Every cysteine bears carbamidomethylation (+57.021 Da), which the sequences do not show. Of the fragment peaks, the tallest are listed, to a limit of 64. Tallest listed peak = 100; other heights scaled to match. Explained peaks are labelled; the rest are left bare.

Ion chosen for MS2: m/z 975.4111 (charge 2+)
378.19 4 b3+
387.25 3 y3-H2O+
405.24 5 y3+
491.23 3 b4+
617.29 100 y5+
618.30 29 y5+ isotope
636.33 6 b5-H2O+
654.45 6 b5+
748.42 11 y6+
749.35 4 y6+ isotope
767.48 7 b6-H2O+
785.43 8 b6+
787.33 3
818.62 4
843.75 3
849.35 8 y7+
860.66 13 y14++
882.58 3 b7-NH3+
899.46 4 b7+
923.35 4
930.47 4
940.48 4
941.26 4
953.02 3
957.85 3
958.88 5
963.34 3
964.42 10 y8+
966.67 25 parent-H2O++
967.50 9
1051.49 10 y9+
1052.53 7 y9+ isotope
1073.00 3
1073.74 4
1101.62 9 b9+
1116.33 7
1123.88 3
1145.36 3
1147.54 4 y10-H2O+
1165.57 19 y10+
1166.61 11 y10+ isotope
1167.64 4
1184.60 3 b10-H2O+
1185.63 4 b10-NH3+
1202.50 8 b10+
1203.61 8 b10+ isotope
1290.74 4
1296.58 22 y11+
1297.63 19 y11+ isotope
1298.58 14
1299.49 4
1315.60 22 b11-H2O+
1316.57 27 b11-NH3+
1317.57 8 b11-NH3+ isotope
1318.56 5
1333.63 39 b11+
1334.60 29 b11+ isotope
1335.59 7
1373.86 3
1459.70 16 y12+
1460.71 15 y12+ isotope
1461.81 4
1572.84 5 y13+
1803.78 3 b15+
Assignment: TEFLYMNSDTMPDEEK (0.99)
Order not fixed by the main ion series: T1-E2, P12-D13

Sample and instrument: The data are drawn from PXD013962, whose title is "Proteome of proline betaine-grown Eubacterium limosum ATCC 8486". The biological material was derived from Eubacterium limosum. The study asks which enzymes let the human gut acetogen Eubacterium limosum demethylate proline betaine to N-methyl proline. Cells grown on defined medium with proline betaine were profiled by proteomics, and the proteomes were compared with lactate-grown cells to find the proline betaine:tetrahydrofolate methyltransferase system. Sample conditions: strain: ATCC 8486; material: cells; medium: defined medium with 50 mM proline betaine; treatment: growth substrate proline betaine. The protein sample was treated with trypsin for digestion. Instrument used: Orbitrap Fusion. Expect fragment mass errors of up to 0.5 m/z.